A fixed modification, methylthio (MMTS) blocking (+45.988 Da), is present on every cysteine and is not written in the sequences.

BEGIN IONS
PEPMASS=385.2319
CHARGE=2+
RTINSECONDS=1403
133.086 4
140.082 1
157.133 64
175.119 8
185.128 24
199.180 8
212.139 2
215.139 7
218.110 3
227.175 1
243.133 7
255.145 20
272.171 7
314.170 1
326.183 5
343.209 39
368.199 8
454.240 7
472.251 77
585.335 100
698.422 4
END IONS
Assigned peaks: 175.119 y1 | 272.171 y2 | 343.209 y3 | 472.251 y4 | 585.335 y5 | 698.422 y6 | 185.128 b2 | 255.145 y2-NH3 | 326.183 y3-NH3 | 454.240 y4-H2O | 157.133 a2 | 199.180 LI-CO internal | 215.139 IE-CO internal | 227.175 LI internal | 243.133 IE internal | 314.170 IEA internal
Call: ALIEAPR (confidence 0.99)
Mods: none; Molecular formula: C34H60N10O10; Calculated mass: 768.4494 Da; Error: -0.2 ppm; Intensity explained: 96%; Cleavages seen: 6 of 6; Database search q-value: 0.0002; Precursor neutral mass: 768.449 Da

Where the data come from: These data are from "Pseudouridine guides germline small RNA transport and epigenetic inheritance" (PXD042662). Sample: Arabidopsis thaliana. Recorded for this sample: extract: anti-GFP immunoprecipitation. Proteolytic enzyme: trypsin. Spectra were acquired on Orbitrap Exploris 480.